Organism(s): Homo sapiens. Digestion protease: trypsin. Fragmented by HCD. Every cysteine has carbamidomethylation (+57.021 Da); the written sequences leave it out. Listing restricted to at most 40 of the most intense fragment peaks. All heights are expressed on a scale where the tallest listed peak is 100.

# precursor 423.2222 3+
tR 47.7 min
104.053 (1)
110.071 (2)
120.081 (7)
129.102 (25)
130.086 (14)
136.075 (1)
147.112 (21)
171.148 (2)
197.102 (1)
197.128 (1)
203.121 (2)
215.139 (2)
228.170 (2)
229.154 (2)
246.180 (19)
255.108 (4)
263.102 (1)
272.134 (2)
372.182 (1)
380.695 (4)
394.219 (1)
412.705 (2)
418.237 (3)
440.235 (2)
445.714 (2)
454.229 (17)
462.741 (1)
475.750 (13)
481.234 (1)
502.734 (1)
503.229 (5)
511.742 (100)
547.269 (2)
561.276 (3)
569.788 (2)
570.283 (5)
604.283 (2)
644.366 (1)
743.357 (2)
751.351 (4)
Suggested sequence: DRFQGRFDVK
Probability: 99%
Other contenders: none
PTMs: none
Monoisotopic mass: 1266.6469 Da
Intensity explained: 82%
Bonds covered: 6 of 9
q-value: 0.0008
Protein: Sodium/potassium-transporting ATPase subunit beta-1 (ATP1B1, P05026)
Location: 289-298
Organism: Homo sapiens
Order not fixed by the main ion series: D1-R2, F3-G5
Assigned peaks:
immonium F: 120.081
y1-H2O: 129.102
y1-NH3: 130.086
y1: 147.112
y2-H2O: 228.170
y2-NH3: 229.154
y2: 246.180
b2-NH3: 255.108
FD internal: 263.102
b2: 272.134
b6-NH3(2+): 372.182
b6(2+): 380.695
b7-NH3(2+): 445.714
b7(2+): 454.229
b8-H2O(2+): 502.734
b8-NH3(2+): 503.229
b8(2+): 511.742
b9(2+): 561.276
b5: 604.283
b6-NH3: 743.357